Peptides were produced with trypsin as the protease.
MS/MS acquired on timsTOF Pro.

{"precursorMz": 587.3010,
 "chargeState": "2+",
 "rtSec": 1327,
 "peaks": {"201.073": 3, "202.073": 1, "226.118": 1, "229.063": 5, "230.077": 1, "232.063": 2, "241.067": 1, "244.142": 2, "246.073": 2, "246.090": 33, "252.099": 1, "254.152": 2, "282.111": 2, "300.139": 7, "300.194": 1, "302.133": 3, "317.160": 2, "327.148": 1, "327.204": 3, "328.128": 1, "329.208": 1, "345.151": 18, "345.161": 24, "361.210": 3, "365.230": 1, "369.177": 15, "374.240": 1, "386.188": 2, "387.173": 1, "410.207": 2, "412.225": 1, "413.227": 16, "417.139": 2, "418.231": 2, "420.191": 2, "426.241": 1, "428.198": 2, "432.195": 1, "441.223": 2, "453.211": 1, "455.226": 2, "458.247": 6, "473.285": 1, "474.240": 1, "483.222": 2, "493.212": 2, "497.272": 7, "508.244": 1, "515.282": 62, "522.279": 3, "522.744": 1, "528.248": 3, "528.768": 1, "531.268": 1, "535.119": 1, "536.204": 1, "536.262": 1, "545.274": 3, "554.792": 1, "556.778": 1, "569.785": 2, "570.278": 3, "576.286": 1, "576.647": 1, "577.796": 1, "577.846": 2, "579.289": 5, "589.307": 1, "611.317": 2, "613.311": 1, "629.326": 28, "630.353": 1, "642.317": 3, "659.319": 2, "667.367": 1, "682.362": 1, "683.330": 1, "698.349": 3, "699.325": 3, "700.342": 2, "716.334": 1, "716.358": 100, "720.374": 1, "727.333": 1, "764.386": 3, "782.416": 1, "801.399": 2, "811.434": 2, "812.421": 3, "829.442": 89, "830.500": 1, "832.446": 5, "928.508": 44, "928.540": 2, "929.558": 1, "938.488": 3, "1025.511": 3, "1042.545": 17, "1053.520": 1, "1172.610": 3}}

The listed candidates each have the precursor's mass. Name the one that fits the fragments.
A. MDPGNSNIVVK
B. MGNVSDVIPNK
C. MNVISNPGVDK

C
b and y ions with a match: 1 for A, 1 for B and 13 for C.

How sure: very high
Peak labels: y7 at 716.358, y8 at 829.442, y5 at 515.282, y9 at 928.508, b2 at 246.090, y6 at 629.326, b3 at 345.161, y10 at 1042.545, internal PGVD at 369.177, y5-H2O at 497.272, b4 at 458.247, b2-NH3 at 229.063, b5 at 545.274, y7-H2O at 698.349, y3 at 361.210, internal NVI at 327.204, y10-NH3 at 1025.511, b5-NH3 at 528.248, y7-NH3 at 699.325, y8-NH3 at 812.421, b4-NH3 at 441.223, y6-H2O at 611.317, y4 at 418.231, internal PGV at 254.152, a3 at 317.160, b6 at 659.319, y8-H2O at 811.434, b3-H2O at 327.148, internal VIS at 300.194, b3-NH3 at 328.128